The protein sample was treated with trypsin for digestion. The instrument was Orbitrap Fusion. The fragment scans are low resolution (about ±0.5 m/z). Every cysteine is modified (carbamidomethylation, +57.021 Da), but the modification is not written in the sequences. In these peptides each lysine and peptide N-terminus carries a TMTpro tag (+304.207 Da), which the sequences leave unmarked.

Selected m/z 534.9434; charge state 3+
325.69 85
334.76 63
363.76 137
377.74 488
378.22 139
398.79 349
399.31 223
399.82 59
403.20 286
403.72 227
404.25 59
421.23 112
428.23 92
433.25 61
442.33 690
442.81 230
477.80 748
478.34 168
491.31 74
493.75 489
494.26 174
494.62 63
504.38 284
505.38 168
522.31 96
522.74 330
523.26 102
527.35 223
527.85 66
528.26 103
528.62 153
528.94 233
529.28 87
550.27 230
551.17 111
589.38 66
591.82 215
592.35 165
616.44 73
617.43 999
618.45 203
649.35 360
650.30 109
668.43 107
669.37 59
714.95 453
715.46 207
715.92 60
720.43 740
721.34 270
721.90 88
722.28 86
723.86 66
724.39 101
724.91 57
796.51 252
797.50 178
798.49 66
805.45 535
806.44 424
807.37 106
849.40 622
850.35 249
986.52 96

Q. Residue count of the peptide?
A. 11 amino acid residues.

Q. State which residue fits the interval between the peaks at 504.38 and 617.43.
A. Gap 113.05: leucine or isoleucine (L/I), residue mass 113.08.

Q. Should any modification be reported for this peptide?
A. No modifications to list.

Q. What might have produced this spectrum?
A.
  QALHEAVEMDR (prob. 99%)

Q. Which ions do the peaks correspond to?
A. 617.43 = b(3), 477.80 = b(6)(2+), 720.43 = y(6), 442.33 = b(5)(2+), 849.40 = y(7), 493.75 = y(8)(2+), 377.74 = b(4)(2+), 714.95 = b(10)(2+), 649.35 = y(5), 403.20 = y(3)-H2O, 504.38 = b(2), 721.34 = y(6) iso1, 850.35 = y(7) iso1, 528.94 = prec-H2O(3+), 550.27 = y(4), 527.35 = b(7)(2+), 591.82 = b(8)(2+), 618.45 = b(3) iso1, 421.23 = y(3), 551.17 = y(4) iso1, 650.30 = y(5) iso1, 986.52 = y(8), 589.38 = a(3)

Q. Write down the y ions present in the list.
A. y3, y4, y5, y6, y7 and y8.